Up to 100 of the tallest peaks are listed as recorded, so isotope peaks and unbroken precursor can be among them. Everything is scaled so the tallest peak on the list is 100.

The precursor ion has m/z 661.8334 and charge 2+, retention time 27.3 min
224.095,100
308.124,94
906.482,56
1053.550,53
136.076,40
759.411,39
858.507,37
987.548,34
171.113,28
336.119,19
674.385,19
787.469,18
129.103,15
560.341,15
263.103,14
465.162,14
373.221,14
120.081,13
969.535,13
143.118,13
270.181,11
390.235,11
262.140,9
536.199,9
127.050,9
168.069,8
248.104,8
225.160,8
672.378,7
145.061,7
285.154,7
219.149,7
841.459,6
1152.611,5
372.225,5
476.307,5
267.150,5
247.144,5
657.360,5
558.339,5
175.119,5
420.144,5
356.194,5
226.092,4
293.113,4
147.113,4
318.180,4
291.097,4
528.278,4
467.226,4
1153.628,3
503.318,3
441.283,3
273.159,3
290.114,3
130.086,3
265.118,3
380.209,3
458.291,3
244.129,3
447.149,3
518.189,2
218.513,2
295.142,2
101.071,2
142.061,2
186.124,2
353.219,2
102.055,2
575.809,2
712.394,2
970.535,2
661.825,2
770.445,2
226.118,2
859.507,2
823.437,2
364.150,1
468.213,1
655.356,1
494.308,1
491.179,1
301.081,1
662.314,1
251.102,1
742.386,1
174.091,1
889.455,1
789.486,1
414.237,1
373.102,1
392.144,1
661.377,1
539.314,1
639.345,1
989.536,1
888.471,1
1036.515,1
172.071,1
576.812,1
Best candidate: [Carbamidomethyl]-DYEALNGLKDK
Est. probability: 60%
Could also be: D[Carbamidomethyl]YEALNGLKDK, probability 25%
Measured neutral mass: 1321.652 Da
Assigned peaks for the leading candidate:
a2	308.124
Imm-Y	136.076
y8	858.507
y9	987.548
int(GL)	171.113
b2	336.119
y6	674.385
y7	787.469
y1-H2O	129.103
y5	560.341
b3	465.162
y9-H2O	969.535
int(GL-CO)	143.118
y3	390.235
y2	262.140
b4	536.199
a1	145.061
int(LNG)	285.154
y3-H2O	372.225
y6-NH3	657.360
int(ALNG)	356.194
int(YE)	293.113
y1	147.113
y4	503.318
y1-NH3	130.086
int(YE-CO)	265.118
y2-H2O	244.129
b3-H2O	447.149
b4-H2O	518.189
Imm-E	102.055
y10^2	575.809
y9-H2O iso1	970.535
y7-NH3	770.445
y8 iso1	859.507
int(YEA)	364.150
int(GLKD)	414.237
int(NG)	172.071

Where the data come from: The sample is from Mus musculus. The study asks whether intra-articular senolytic treatment (UBX0101, a p53/MDM2 interaction inhibitor) changes oxidative post-translational modifications (advanced glycation and lipoxidation end products) and protein abundance in knee joint cartilage of young and aged mice with surgically induced osteoarthritis. Young (10 week) and aged (19 month) male mice received anterior cruciate ligament transection and then vehicle or UBX0101 injections, and cartilage proteins were analysed by label-free proteomics. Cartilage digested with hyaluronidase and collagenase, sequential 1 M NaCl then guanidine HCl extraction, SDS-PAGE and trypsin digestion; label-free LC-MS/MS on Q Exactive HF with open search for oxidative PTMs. Sample details: strain: C57BL/6; material: knee joint cartilage; health: osteoarthritis (anterior cruciate ligament transection). Digestion protease: trypsin. The instrument was Q Exactive HF.